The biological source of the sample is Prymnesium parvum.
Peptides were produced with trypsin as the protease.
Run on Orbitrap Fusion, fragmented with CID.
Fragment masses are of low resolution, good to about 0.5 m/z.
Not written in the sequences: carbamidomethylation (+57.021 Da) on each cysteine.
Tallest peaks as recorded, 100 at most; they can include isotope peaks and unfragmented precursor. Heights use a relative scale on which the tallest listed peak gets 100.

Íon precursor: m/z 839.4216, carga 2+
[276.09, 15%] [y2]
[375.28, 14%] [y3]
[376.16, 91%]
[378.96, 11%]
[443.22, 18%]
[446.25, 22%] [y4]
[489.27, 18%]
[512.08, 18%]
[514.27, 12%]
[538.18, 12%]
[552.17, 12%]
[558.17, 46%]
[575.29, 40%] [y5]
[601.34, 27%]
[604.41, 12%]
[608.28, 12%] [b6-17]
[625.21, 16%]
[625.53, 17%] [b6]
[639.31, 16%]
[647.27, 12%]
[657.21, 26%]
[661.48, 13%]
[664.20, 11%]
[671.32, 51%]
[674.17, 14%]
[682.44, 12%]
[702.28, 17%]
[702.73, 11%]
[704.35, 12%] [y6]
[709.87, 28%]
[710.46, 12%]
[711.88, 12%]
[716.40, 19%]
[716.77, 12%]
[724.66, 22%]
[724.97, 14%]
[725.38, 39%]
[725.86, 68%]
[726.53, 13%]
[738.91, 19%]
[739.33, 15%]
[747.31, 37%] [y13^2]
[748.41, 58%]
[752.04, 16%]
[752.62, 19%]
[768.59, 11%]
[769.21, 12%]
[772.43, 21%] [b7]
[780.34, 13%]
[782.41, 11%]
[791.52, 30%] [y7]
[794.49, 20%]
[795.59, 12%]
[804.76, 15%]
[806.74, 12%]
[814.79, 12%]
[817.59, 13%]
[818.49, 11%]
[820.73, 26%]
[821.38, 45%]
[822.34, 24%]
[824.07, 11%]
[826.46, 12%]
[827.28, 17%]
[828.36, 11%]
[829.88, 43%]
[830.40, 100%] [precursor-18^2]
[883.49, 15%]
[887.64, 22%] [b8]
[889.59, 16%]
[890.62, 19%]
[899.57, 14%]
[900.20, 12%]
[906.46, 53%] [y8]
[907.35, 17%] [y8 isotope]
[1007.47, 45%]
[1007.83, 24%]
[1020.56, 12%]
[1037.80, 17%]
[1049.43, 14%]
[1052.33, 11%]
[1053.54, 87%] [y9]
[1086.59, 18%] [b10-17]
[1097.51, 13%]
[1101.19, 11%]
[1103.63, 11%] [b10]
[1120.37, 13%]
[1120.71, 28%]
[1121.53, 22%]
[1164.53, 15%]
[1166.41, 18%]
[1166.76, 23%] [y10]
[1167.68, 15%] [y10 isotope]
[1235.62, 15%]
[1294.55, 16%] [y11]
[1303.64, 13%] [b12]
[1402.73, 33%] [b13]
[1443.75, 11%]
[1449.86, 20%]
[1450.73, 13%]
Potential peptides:
- ALAQQLFDSEEAVTR	99%
Mods: none; Chemical formula: C72H116N20O26; Calculated mass: 1676.8370 Da; Error: -5.0 ppm; Share of listed intensity explained: 29%; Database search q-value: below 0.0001; From protein: Clp R domain-containing protein (AB1Y20_018115, A0AB34JNW9); Residues: 593-607; Protein's organism: Prymnesium parvum